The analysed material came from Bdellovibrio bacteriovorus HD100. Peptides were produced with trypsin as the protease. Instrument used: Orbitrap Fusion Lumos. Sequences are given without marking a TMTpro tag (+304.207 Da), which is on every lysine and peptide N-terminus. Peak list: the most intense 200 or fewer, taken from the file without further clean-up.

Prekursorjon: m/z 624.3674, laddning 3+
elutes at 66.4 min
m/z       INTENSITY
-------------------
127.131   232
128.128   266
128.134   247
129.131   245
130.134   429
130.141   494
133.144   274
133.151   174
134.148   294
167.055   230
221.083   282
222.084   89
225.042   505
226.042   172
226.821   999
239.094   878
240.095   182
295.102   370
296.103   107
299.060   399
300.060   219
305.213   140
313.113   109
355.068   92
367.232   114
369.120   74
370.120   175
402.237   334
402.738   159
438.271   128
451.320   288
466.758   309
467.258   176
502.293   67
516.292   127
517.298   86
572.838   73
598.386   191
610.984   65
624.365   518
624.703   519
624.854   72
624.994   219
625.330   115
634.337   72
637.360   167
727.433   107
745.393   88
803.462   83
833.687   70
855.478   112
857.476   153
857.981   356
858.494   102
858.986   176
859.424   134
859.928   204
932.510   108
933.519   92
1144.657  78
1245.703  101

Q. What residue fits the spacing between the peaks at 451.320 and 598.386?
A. Measured gap 147.066 versus residue mass 147.068: a match to phenylalanine (F).

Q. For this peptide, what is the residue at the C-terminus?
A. Lysine (K).

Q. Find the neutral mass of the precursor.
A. 1870.080 Da, obtained as 3 × (m/z − 1.00728).

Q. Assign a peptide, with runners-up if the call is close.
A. RAGVDEVIEFK
How sure: high

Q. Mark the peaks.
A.
- 127.131: tag reporter
- 128.128: tag reporter
- 128.134: tag reporter
- 129.131: tag reporter
- 130.134: tag reporter
- 130.141: tag reporter
- 133.144: tag reporter
- 133.151: tag reporter
- 134.148: tag reporter
- 305.213: intact tag
- 402.237: b5^2+
- 402.738: b5^2+ 13C
- 451.320: y1
- 466.758: b6^2+
- 467.258: b6^2+ 13C
- 516.292: b7^2+
- 572.838: b8^2+
- 598.386: y2
- 624.365: p^3+
- 624.703: p^3+ 13C
- 637.360: b9^2+
- 727.433: y3
- 803.462: b5
- 932.510: b6
- 933.519: b6 13C
- 1144.657: b8

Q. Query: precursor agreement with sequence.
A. Computed m/z 624.3676, giving -0.3 ppm error.

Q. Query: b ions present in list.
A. b5, b6, b7, b8 and b9.

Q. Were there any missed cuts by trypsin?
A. missed=1; after R1.

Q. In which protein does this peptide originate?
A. Putative N6-adenine-specific DNA methylase (Bd0946, Q6MPB2), residues 274 to 284.